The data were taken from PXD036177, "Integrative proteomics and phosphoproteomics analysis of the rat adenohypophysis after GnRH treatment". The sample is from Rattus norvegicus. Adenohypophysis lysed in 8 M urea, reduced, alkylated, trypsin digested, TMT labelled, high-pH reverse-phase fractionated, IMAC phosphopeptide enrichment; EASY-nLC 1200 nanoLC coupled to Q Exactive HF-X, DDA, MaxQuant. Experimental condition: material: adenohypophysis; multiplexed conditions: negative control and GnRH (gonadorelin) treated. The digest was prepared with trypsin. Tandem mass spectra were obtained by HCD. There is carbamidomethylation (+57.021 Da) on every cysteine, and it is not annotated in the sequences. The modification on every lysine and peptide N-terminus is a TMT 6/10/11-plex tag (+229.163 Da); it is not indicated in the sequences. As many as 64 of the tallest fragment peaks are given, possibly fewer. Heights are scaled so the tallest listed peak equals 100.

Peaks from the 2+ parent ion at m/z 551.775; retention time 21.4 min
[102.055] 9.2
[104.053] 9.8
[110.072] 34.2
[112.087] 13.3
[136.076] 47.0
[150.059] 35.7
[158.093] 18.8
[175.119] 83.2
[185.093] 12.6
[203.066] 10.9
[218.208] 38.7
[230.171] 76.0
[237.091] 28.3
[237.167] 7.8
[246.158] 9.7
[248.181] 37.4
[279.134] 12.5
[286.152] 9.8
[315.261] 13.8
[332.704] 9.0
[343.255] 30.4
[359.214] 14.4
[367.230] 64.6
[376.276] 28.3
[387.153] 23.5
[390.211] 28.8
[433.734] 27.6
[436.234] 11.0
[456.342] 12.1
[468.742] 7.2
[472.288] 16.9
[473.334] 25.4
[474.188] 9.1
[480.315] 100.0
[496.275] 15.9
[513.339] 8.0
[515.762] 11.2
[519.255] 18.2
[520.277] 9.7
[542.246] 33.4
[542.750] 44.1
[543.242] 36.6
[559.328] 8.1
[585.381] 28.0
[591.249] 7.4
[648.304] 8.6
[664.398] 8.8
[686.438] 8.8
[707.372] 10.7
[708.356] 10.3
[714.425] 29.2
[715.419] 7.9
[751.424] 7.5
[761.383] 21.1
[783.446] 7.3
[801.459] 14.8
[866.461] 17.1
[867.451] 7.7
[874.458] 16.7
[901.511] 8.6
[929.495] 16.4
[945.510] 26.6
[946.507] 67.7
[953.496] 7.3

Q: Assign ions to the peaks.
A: 150.059 = y1 +M | 237.091 = y2 +S | 367.230 = b1 +H | 480.315 = b2 +L | 664.398 = b4 +PS | 332.704 = b4++ | 751.424 = b5 +S | 866.461 = b6 +D | 433.734 = b6++ | 953.496 = b7 +S | 387.153 = int PSSD | 474.188 = int PSSDS | 104.053 = imm. M | 110.072 = imm. H | 230.171 = cleaved tag

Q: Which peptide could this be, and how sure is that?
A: HLPSSDSM, secure

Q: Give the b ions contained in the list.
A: b1, b2, b4, b5, b6 and b7.

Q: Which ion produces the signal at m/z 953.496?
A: The ion at m/z 953.496 is b7, corresponding to the first 7 residues (HLPSSDS), charge 1+.

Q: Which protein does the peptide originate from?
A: Signal recognition particle subunit SRP72 (rCG_57035, A6JCW4), residues 524 to 531; it is shared, with other genes numbering 2.